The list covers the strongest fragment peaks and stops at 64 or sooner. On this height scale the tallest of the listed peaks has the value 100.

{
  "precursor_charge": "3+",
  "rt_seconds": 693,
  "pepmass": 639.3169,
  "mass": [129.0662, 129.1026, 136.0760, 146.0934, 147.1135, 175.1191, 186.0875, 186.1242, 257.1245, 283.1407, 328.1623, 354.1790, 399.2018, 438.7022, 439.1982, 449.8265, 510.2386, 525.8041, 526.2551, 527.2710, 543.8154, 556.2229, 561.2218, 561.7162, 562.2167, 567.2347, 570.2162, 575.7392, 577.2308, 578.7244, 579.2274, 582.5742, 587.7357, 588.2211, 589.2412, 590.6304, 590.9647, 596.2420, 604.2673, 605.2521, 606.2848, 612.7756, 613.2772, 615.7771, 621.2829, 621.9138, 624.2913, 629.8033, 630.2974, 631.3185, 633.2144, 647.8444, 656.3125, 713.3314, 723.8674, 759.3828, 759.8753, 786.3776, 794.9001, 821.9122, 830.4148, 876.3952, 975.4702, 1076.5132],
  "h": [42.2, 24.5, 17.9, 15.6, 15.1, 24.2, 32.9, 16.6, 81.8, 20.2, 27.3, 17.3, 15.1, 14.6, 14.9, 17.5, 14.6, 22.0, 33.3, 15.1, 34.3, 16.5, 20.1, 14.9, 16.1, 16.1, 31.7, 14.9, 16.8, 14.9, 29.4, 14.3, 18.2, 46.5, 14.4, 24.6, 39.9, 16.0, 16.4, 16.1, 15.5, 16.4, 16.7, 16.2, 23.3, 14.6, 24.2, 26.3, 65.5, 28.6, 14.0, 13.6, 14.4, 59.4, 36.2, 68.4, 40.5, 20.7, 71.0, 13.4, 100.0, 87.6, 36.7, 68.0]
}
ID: AGQAAANAK(+57.02)TVYGENTHR
Chance of being right: 90%
Modifications: carbamidomethylation on K9
Chemical formula: C79H126N28O28
Theoretical neutral mass: 1914.9296 Da
Precursor mass error: -0.4 ppm
Observed mass: 1914.929 Da
Order not shown by the fragments: A1-G2, N7-A8, N15-H17
Labelled peaks: 129.0662 -> b2, 136.0760 -> Y immonium, 175.1191 -> y1, 186.0875 -> int GQ, 257.1245 -> b3, 328.1623 -> b4, 399.2018 -> b5, 438.7022 -> y7++, 510.2386 -> y4-NH3, 527.2710 -> y4, 631.3185 -> y10++, 656.3125 -> y5, 713.3314 -> y6, 723.8674 -> y12++, 759.3828 -> y13++, 786.3776 -> y14-NH3++, 794.9001 -> y14++, 821.9122 -> y15-NH3++, 830.4148 -> y15++, 876.3952 -> y7, 975.4702 -> y8, 1076.5132 -> y9

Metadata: Digestion enzyme: trypsin. Fragmentation was carried out by HCD, with LTQ Orbitrap Elite as the instrument.